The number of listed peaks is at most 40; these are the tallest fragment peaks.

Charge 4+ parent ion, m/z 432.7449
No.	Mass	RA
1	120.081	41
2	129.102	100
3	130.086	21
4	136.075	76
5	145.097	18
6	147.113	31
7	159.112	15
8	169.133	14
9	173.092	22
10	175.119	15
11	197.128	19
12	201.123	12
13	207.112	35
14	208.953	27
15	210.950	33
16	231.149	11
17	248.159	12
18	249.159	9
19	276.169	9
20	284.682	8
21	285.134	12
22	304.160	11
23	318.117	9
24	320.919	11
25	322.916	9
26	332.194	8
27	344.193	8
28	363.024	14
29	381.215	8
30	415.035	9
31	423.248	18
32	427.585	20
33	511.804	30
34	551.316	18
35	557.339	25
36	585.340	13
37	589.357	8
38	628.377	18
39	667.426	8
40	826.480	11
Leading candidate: AYFHLLNQIAPKGQK
Confidence in the match: 90%
Mods: none | Formula: C81H126N22O20 | Mass error: -0.8 ppm | Backbone bonds with an ion: 4 of 14 | Neutral mass: 1726.950 Da | Order not fixed by the main ion series: A1-I9, P11-K12, G13-Q14
Marked peaks:
  120.081 immonium F
  129.102 y1-H2O
  130.086 y1-NH3
  136.075 immonium Y
  147.113 y1
  207.112 a2
  332.194 y3
  557.339 y5
  628.377 y6

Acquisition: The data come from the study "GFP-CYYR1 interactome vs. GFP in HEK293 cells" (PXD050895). The sample is from Homo sapiens. enzyme=trypsin. How were the spectra acquired? On Q Exactive HF-X, using HCD.